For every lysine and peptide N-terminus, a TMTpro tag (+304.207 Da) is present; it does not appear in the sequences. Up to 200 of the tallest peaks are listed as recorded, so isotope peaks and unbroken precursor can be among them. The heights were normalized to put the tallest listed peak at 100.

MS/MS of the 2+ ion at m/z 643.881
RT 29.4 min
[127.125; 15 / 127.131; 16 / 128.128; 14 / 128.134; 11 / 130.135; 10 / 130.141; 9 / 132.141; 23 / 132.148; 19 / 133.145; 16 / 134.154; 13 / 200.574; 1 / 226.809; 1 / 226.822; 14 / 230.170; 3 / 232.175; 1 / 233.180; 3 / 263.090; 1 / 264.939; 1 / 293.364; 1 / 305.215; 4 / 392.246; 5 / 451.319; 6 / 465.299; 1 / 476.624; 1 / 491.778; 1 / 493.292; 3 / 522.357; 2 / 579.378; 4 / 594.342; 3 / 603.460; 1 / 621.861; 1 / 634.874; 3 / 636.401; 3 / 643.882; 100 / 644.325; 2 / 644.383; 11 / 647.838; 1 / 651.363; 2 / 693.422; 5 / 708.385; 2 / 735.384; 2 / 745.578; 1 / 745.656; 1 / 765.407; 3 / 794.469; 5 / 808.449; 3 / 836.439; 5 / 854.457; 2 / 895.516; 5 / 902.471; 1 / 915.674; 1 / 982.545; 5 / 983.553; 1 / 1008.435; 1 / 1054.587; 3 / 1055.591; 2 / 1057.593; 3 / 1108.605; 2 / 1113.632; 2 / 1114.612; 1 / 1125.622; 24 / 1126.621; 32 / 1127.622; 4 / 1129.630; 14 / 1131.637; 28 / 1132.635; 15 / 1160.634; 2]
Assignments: 643.88 [precursor++]; 132.14 [reporter ion]; 132.15 [reporter ion]; 127.13 [reporter ion]; 133.15 [reporter ion]; 127.13 [reporter ion]; 128.13 [reporter ion]; 134.15 [reporter ion]; 644.38 [precursor++ isotope]; 128.13 [reporter ion]; 130.14 [reporter ion]; 130.14 [reporter ion]; 451.32 [y(1)]; 392.25 [b(1)]; 693.42 [y(5)]; 794.47 [y(6)]; 836.44 [b(7)]; 895.52 [y(7)]; 305.22 [cleaved tag]; 579.38 [y(3)]; 636.40 [y(4)]; 493.29 [b(2)]; 634.87 [precursor-H2O++]; 594.34 [b(3)]; 808.45 [a(7)]; 765.41 [b(6)]; 522.36 [y(2)]; 651.36 [b(4)]; 708.39 [b(5)]; 465.30 [a(2)]
Proposed sequence: STTGGGAK (99%)
Formula: C42[13C]14H97N11[15N]4O18
Matched intensity: 64%
Bond coverage: 7 of 7
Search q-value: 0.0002
From protein: Uncharacterized protein (Bd2781, Q6MJJ6)
Precursor neutral mass: 1285.747 Da
Residues the ladder does not order: none

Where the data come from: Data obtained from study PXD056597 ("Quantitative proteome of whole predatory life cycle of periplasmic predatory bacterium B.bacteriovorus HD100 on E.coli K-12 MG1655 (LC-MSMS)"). The sample originates from Bdellovibrio bacteriovorus HD100. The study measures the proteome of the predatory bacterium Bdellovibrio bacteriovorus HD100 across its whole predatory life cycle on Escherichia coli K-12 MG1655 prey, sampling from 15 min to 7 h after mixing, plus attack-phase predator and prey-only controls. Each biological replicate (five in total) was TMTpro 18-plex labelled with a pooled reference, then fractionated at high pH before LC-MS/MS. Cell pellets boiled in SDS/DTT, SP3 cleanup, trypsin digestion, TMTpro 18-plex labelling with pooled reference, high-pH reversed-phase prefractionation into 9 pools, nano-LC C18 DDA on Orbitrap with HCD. Sample details: strain: HD100 and K-12 MG1655; material: cell pellet; genotype: wild type; medium: Ca/HEPES buffer. Digestion was done with trypsin. Mass spectrometer: Orbitrap Fusion Lumos.